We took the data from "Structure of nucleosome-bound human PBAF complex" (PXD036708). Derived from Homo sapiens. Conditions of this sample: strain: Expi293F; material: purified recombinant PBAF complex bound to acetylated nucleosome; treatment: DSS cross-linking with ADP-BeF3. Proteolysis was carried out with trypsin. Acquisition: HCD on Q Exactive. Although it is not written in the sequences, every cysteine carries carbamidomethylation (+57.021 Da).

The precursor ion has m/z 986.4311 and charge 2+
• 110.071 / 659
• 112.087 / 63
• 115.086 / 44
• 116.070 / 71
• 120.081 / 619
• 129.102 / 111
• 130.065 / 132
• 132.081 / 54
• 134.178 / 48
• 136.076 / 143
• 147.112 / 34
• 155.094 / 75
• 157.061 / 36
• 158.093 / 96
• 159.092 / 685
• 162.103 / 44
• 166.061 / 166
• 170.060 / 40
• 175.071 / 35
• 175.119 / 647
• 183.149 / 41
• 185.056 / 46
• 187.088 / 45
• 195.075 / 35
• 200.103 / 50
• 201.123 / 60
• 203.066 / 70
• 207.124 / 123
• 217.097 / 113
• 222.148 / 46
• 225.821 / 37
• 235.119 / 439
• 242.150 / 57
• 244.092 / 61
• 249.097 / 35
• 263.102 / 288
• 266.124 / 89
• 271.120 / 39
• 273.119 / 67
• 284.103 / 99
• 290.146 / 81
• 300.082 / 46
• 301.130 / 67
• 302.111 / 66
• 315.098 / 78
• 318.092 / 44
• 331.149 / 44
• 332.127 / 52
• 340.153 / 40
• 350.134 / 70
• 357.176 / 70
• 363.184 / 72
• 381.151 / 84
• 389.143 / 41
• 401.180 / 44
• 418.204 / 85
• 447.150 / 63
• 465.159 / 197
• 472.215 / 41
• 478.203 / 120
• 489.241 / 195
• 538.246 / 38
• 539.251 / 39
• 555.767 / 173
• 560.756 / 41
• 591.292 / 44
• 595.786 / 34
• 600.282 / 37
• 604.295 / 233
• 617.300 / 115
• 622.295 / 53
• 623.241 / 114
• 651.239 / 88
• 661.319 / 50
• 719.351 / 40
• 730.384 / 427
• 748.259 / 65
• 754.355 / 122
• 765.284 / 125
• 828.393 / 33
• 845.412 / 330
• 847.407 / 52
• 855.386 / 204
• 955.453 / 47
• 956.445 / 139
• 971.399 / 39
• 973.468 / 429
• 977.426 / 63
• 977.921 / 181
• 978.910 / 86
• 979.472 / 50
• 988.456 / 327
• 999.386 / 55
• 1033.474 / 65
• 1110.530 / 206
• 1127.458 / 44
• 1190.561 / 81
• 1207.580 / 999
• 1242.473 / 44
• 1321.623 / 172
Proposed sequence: FDSDWNPHQDLQAQDR (0.99)
Molecular formula: C84H118N26O30
Calculated monoisotopic mass: 1970.8507 Da
Precursor mass error: -1.6 ppm
Observed mass: 1970.848 Da
Cleavage: one end was not made by the enzyme
Annotated peaks: 110.07 (immonium H), 112.09 (immonium R-NH3), 120.08 (immonium F), 158.09 (y1-NH3), 159.09 (immonium W), 175.07 (internal DS-CO), 175.12 (y1), 185.06 (internal DS-H2O), 200.10 (internal QA), 203.07 (internal DS), 207.12 (internal PH-CO), 235.12 (internal PH), 242.15 (internal LQ), 244.09 (internal QD), 263.10 (b2), 266.12 (internal HQ), 273.12 (y2-NH3), 290.15 (y2), 300.08 (internal DSD-H2O), 301.13 (internal WN), 302.11 (internal DW), 318.09 (internal DSD), 332.13 (b3-H2O), 350.13 (b3), 357.18 (internal QDL), 381.15 (internal HQD), 389.14 (internal SDW), 401.18 (y3-NH3), 418.20 (y3), 447.15 (b4-H2O), 465.16 (b4), 472.22 (y4-NH3), 478.20 (internal PHQD), 489.24 (y4), 555.77 (y9++), 591.29 (internal PHQDL), 595.79 (y10-NH3++), 604.30 (y10++), 617.30 (y5), 623.24 (a5), 651.24 (b5), 661.32 (y11++), 719.35 (internal PHQDLQ), 730.38 (y6), 748.26 (b6-NH3), 754.36 (y12++), 765.28 (b6), 845.41 (y7), 855.39 (y14++), 955.45 (y8-H2O), 956.45 (y8-NH3), 971.40 (a8), 973.47 (y8), 977.43 (prec-H2O++), 977.92 (prec-NH3++), 999.39 (b8), 1110.53 (y9), 1127.46 (b9), 1190.56 (y10-NH3), 1207.58 (y10), 1242.47 (b10), 1321.62 (y11)